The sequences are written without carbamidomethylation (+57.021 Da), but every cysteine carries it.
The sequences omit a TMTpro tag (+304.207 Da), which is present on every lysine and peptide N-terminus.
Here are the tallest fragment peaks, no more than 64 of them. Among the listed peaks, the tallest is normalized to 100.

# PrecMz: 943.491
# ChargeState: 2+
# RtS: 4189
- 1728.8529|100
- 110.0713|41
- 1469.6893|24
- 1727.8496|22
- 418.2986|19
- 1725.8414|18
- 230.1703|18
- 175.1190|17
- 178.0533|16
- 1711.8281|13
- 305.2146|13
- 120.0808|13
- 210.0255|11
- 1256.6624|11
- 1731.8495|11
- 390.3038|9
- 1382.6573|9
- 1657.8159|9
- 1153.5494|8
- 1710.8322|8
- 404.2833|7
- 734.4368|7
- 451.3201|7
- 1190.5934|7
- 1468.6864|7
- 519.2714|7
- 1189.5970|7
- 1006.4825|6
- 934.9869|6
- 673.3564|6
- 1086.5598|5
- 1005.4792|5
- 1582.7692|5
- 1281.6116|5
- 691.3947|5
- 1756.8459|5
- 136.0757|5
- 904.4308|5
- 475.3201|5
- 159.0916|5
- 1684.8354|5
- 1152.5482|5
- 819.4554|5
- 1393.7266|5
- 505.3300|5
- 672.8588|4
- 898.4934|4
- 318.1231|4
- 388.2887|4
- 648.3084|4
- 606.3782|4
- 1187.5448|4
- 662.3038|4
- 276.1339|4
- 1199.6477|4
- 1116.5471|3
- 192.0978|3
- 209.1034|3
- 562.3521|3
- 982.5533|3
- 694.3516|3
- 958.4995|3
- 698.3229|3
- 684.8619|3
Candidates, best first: {"LSTQFTAANELACR": "confident"}
PTMs: only the fixed ones; Matched intensity: 23%; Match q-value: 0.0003; Protein match: Perilipin-1 (Plin1, Q8CGN5); Precursor neutral mass: 1884.967 Da; Stretches of unproven order: A7-N9, L11-C13
Peak annotations: 120.08: imm. F, 175.12: y1, 305.21: cleaved tag, 318.12: y2-NH3, 390.30: a1, 418.30: b1, 505.33: b2, 519.27: y4, 606.38: b3, 648.31: y5, 734.44: b4, 904.43: y8, 934.99: p-NH3(2+), 982.55: b6, 1005.48: y9, 1006.48: y9 M+1, 1152.55: y10, 1468.69: y13

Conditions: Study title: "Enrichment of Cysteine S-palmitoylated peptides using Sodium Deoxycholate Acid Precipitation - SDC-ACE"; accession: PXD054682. Species listed for the study: Acyrthosiphon pisum and Mus musculus. Sample conditions: material: tissue membrane protein fraction (pooled TMT mix of six tissues); tmt channels: kidney, heart, brain, liver, brown adipose tissue, white adipose tissue (2 replicates each), tissue mixture; extract: SDC-ACE enriched de-palmitoylated peptides; method: TMTpro labelling, high pH RP fractionation, Orbitrap Exploris 480, HCD; fraction: high pH fraction 05. Digestion: trypsin. MS2 fragmentation method: HCD.